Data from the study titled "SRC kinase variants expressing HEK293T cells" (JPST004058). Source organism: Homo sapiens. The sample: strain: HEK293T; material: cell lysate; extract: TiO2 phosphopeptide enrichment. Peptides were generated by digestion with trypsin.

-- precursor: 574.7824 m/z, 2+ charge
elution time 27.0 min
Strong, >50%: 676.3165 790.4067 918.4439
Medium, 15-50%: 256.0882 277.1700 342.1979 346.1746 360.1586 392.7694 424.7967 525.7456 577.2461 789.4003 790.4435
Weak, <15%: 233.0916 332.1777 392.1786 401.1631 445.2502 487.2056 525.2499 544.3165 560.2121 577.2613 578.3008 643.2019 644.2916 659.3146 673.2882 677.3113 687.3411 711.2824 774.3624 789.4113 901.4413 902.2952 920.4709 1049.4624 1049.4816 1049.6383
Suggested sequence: VMEIVDADEK, probability 99%
PTMs: none | Elemental formula: C48H81N11O19S | Calculated mass: 1147.5431 Da | Precursor mass error: +6.2 ppm | Bond coverage: 6 of 9 | From protein: FACT complex subunit SPT16 (SUPT16H, Q9Y5B9) | Species: Homo sapiens | Order not shown by the fragments: A7-K10
Peak labels:
  360.16 b3+
  525.25 y9++
  560.21 y5-NH3+
  577.25 y5+
  676.32 y6+
  687.34 b6+
  789.40 y7+
  918.44 y8+
  1049.48 y9+